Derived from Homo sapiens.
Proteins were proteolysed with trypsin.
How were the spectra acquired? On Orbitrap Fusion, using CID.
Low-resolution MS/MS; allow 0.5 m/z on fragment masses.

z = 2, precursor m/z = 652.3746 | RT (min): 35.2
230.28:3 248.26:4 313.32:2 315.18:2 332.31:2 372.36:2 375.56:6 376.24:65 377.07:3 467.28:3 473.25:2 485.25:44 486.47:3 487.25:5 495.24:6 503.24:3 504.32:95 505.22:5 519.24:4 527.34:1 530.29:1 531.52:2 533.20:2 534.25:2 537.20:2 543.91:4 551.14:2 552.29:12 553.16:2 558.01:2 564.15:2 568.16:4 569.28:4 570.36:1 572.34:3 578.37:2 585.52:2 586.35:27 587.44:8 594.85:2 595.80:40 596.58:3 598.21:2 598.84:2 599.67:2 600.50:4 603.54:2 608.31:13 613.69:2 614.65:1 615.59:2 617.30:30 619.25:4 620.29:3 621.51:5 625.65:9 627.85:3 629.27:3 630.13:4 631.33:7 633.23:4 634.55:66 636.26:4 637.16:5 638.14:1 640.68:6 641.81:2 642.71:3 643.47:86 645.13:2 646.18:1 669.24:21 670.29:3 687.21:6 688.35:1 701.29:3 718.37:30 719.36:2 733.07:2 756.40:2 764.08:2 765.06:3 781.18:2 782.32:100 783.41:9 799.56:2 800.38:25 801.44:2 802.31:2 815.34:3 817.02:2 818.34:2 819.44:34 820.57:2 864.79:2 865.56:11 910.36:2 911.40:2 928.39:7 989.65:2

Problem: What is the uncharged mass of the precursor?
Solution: The m/z less the proton mass (1.00728), all multiplied by 2, is 1302.735 Da.

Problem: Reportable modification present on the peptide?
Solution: Yes, this peptide has acetylation on the N-terminus, acetylation on K4 and a TMT 6/10/11-plex tag on K9.

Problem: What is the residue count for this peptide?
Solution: 9 residues long.

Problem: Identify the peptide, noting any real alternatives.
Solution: [+42.0106]-ASNK[+42.0106]TTLQK[+229.1629] (confident, 99%)

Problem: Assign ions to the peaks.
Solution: y1 (376.24) | y1 iso1 (377.07) | b4 (485.25) | y2-NH3 (487.25) | y2 (504.32) | y2 iso1 (505.22) | y7(2+) (552.29) | b5-H2O (568.16) | b5-NH3 (569.28) | b5-NH3 iso1 (570.36) | b5 (586.35) | b5 iso1 (587.44) | y8(2+) (595.80) | y3 (617.30) | prec-H2O(2+) (643.47) | b6-H2O (669.24) | b6 (687.21) | b6 iso1 (688.35) | y4 (718.37) | y4 iso1 (719.36) | b7-H2O (782.32) | b7-H2O iso1 (783.41) | b7 (800.38) | y5 (819.44) | y5 iso1 (820.57) | b8-H2O (910.36) | b8 (928.39) | y6 (989.65)

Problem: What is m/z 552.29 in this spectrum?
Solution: m/z 552.29 is labelled y7(2+), which refers to the last 7 residues (NKTTLQK), charge 2+.

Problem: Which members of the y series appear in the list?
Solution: y1, y2, y3, y4, y5, y6, y7 and y8.

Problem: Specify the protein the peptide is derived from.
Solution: Chromobox protein homolog 3 (CBX3, Q13185), residues 2 to 10.

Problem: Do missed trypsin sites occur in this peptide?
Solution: It has none.